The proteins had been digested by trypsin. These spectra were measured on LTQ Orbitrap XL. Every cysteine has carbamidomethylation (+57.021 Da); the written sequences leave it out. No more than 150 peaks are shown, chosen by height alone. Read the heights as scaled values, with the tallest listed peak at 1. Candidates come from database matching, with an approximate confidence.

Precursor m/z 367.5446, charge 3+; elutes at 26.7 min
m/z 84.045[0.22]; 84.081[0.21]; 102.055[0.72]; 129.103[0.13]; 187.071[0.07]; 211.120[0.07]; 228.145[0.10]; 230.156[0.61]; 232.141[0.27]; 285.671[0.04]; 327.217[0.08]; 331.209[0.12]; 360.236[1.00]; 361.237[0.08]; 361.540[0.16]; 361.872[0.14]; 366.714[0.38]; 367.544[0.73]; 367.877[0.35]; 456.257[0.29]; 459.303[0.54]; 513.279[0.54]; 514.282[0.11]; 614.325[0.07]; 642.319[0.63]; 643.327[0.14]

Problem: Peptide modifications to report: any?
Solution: No.

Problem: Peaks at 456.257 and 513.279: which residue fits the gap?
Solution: gap=57.022; residue=glycine (G); residue mass=57.021

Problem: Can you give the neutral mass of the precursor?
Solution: Taking the proton mass 1.00728 off the m/z and then multiplying by 3 gives 1099.612 Da.

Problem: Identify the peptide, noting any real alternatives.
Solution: ARVEGEVGRK
Estimated probability: 0.99
Could also be: none

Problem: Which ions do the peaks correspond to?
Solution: 360.236 y3; 367.544 precursor+++; 102.055 Imm-E; 642.319 b6; 230.156 y4++; 459.303 y4; 513.279 b5; 367.877 precursor+++ 13C; 456.257 b4; 84.045 Imm-E-H2O; 84.081 Imm-K-NH3; 361.540 precursor-H2O+++; 361.872 precursor-H2O+++ 13C; 643.327 b6 13C; 129.103 y1-H2O; 514.282 b5 13C; 228.145 b2; 361.237 y3 13C; 327.217 b3; 614.325 a6; 211.120 b2-NH3; 187.071 internal EG; 285.671 y5-H2O++

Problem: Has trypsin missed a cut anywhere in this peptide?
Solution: The count is 2, after R2 and R9.

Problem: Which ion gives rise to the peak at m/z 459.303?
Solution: Ion y4 is the peak at m/z 459.303: the last 4 residues (VGRK), charge 1+.

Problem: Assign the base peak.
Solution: m/z 360.236 corresponds to y3, i.e. the last 3 residues (GRK), charge 1+.